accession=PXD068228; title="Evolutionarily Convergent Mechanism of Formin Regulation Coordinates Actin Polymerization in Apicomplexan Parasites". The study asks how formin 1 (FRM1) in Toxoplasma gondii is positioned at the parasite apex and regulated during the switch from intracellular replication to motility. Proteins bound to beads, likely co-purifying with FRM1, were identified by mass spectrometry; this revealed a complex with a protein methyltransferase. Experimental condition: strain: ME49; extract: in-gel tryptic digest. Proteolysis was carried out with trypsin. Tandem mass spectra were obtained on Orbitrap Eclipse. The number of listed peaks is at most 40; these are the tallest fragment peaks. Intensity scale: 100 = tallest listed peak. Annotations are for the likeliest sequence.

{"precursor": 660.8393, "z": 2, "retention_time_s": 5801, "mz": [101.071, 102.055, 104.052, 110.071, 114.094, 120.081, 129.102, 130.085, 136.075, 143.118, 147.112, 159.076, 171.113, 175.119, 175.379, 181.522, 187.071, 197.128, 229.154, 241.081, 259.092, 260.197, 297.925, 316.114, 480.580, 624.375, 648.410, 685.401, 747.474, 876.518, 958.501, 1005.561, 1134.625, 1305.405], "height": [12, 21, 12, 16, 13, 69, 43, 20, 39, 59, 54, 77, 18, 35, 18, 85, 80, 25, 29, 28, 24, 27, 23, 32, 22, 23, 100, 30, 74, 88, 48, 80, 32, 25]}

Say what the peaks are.
- 147.112: y(1) +K
- 260.197: y(2) +L
- 648.410: y(5) +FQL
- 747.474: y(6) +V
- 876.518: y(7) +E
- 1005.561: y(8) +E
- 187.071: b(2) +DA
- 316.114: b(3) +E
- 129.102: y(1)-H2O
- 130.085: y(1)-NH3
- 159.076: a(2)
- 241.081: EE-H2O internal
- 259.092: EE internal
- 101.071: Imm-Q
- 102.055: Imm-E
- 120.081: Imm-F

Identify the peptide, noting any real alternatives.
1) DAEEEVFQLLK - very strong

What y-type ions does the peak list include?
y1, y2, y5, y6, y7 and y8.

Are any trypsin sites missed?
Missed cleavages: none.

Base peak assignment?
At m/z 648.410 the ion is y(5), which denotes the last 5 residues (FQLLK), charge 1+.

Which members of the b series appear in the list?
b2 and b3.